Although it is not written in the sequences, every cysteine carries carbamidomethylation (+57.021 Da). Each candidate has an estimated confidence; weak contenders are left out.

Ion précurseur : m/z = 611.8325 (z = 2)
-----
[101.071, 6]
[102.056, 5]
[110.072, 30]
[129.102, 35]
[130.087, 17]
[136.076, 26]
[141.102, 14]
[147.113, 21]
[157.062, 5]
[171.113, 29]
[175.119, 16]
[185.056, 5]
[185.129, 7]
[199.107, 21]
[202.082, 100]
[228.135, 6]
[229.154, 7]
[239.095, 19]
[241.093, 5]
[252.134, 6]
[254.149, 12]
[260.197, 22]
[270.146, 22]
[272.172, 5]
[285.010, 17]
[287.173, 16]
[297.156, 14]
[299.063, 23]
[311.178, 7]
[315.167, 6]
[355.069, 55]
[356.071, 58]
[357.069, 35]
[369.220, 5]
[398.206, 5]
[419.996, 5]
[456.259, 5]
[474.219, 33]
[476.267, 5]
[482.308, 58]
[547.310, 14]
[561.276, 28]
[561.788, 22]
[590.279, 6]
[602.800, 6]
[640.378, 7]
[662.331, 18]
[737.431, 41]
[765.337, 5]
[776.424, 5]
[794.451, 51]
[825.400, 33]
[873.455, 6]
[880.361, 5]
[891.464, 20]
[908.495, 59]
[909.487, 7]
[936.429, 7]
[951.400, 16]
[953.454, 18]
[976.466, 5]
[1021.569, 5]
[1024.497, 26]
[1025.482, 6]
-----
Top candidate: SNINGPGTPRPL - confident
Modifications: none
Monoisotopic mass: 1221.6466 Da
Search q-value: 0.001
From protein: Serine/threonine-protein phosphatase 4 regulatory subunit 2 (PPP4R2, Q9NY27)
Neutral mass: 1221.650 Da
Order not shown by the fragments: S1-N2, G7-T8, P9-R10, P11-L12
Matched peaks:
- 185.056: b2-NH3
- 202.082: b2
- 229.154: y2
- 287.173: a3
- 297.156: b3-H2O
- 315.167: b3
- 369.220: y7^2+
- 482.308: y4
- 640.378: y6
- 737.431: y7
- 794.451: y8
- 891.464: y9-NH3
- 908.495: y9

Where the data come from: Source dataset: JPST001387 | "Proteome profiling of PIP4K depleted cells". The biological source of the sample is Homo sapiens. Proteins were proteolysed with trypsin. Instrument = Q Exactive.